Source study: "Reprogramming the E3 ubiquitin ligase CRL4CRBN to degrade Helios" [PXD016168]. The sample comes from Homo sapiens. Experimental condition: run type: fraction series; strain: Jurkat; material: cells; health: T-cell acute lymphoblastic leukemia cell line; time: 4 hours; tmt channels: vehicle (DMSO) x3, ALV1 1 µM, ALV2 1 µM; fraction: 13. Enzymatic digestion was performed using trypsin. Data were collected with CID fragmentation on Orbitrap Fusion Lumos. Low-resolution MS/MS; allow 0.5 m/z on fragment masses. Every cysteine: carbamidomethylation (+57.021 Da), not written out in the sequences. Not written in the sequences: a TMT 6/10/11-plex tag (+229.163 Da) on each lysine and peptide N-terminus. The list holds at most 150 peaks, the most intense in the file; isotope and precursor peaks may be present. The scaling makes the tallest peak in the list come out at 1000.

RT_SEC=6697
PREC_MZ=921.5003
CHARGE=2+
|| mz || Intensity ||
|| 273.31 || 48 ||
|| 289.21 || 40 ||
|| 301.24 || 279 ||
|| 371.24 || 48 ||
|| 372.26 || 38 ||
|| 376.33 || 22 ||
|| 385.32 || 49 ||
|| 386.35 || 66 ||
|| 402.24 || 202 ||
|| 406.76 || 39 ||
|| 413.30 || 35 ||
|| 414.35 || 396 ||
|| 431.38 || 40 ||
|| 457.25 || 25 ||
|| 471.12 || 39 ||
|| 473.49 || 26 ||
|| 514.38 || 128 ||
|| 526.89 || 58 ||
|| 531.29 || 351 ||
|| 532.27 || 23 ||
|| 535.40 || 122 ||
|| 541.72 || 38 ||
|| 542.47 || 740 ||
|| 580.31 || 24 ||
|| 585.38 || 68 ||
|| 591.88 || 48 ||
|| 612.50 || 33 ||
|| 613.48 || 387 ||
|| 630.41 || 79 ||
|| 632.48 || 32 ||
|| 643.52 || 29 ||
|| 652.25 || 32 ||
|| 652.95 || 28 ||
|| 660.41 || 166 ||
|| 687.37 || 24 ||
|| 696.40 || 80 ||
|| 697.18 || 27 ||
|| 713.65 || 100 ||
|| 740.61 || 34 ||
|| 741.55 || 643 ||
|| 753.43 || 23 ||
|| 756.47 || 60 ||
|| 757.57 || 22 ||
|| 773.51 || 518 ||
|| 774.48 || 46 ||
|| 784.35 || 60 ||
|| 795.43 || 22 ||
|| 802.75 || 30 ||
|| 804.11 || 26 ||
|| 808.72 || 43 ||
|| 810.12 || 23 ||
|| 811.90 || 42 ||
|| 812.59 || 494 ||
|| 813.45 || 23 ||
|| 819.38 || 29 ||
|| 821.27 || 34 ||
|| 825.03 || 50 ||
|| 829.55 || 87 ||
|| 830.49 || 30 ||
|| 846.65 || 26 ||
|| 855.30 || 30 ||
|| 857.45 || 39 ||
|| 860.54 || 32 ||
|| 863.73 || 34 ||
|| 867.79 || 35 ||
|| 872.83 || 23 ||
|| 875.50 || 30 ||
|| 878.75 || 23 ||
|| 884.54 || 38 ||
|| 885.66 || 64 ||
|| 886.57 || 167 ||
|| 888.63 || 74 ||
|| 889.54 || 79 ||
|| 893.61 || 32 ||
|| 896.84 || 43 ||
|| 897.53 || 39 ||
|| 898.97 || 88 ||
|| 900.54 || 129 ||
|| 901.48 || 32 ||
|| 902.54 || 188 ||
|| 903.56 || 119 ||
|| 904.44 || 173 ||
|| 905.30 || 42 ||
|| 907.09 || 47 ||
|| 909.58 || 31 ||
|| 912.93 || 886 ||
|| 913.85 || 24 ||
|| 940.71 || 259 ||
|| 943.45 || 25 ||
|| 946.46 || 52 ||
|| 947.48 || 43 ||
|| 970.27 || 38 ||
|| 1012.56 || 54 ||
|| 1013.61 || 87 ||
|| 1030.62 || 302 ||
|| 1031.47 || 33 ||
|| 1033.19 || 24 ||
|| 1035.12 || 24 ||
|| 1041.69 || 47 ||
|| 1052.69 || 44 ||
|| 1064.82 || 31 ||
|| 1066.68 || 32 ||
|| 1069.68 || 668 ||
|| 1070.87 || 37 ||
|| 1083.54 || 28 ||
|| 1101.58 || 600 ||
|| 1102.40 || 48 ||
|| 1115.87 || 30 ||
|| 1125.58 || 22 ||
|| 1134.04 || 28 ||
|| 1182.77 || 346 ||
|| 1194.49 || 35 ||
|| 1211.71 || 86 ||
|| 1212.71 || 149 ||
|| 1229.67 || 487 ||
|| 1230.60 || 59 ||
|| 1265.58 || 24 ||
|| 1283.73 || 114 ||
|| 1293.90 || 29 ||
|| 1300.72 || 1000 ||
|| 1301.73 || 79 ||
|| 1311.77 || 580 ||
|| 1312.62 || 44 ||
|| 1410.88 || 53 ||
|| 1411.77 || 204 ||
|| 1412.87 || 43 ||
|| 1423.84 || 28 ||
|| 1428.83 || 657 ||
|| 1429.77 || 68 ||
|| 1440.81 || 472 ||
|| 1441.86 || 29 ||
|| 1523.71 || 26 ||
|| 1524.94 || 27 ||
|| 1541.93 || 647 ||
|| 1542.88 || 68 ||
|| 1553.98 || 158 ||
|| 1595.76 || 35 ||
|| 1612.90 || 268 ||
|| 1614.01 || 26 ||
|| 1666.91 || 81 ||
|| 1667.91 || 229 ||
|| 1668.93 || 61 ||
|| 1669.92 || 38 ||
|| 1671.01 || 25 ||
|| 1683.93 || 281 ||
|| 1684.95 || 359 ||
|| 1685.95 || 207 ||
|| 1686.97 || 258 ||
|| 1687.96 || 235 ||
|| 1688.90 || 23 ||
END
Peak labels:
m/z 289.21: y2
m/z 402.24: y3
m/z 531.29: y4
m/z 660.41: y5
m/z 773.51: y6
m/z 902.54: y7
m/z 1030.62: y8
m/z 1101.58: y9
m/z 1229.67: y10
m/z 1300.72: y11
m/z 1428.83: y12
m/z 1541.93: y13
m/z 301.24: b1
m/z 414.35: b2
m/z 542.47: b3
m/z 613.48: b4
m/z 741.55: b5
m/z 812.59: b6
m/z 940.71: b7
m/z 1069.68: b8
m/z 1182.77: b9
m/z 1311.77: b10
m/z 1440.81: b11
m/z 1553.98: b12
m/z 1667.91: b13
m/z 385.32: y3-17
m/z 756.47: y6-17
m/z 884.54: y7-18
m/z 1012.56: y8-18
m/z 1013.61: y8-17
m/z 1211.71: y10-18
m/z 1212.71: y10-17
m/z 1283.73: y11-17
m/z 1410.88: y12-18
m/z 1411.77: y12-17
m/z 1052.69: b8-17
m/z 1423.84: b11-17
m/z 273.31: a1
m/z 386.35: a2
m/z 585.38: a4
m/z 713.65: a5
m/z 1041.69: a8
m/z 514.38: y4-17 or a3
m/z 912.93: prec-18(2+)
m/z 532.27: y4 M+1
m/z 757.57: y6-17 M+1
m/z 774.48: y6 M+1
m/z 813.45: b6 M+1
m/z 903.56: y7 M+1
m/z 1031.47: y8 M+1
m/z 1070.87: b8 M+1
m/z 1102.40: y9 M+1
m/z 1230.60: y10 M+1
m/z 1301.73: y11 M+1
m/z 1312.62: b10 M+1
m/z 1429.77: y12 M+1
m/z 1441.86: b11 M+1
m/z 1542.88: y13 M+1
m/z 1668.93: b13 M+1
Candidate: ALQAQAQELEELNR
Est. probability: 0.99
Competing matches: n/a
Elemental formula: C75[13C]4H133N22[15N]O27 | Precursor mass error: +0.8 ppm | Explained intensity: 73% | Backbone bonds with an ion: 13 of 13 | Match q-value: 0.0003 | Organism: Homo sapiens | Observed mass: 1840.986 Da | Order not fixed by the main ion series: none